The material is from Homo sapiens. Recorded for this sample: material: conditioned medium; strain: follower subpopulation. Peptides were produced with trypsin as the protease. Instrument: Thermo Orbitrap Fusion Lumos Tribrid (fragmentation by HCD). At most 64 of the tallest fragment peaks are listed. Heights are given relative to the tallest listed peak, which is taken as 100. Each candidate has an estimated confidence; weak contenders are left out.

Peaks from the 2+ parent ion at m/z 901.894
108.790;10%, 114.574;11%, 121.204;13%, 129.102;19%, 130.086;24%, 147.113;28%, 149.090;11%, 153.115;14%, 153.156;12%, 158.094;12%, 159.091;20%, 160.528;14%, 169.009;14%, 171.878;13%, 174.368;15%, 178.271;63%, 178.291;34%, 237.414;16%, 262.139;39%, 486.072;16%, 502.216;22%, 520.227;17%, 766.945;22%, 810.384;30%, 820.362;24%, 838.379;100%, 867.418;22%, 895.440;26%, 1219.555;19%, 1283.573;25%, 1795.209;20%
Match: APRPQSEESWDEEDK, 90%
PTMs: none
Formula: C75H111N21O31
Calculated monoisotopic mass: 1801.7755 Da
Explained intensity: 30%
Cleavages seen: 4 of 14
Source protein: Secretogranin-1 (CHGB, P05060)
Protein positions: 372-386
Organism: Homo sapiens
Observed mass: 1801.773 Da
Residues the ladder does not order: A1-E8, S9-D11
Ion assignments: 129.102 [y1-H2O]; 130.086 [y1-NH3]; 147.113 [y1]; 159.091 [immonium W]; 262.139 [y2]; 502.216 [y4-H2O]; 520.227 [y4]; 895.440 [b8]; 1283.573 [b11]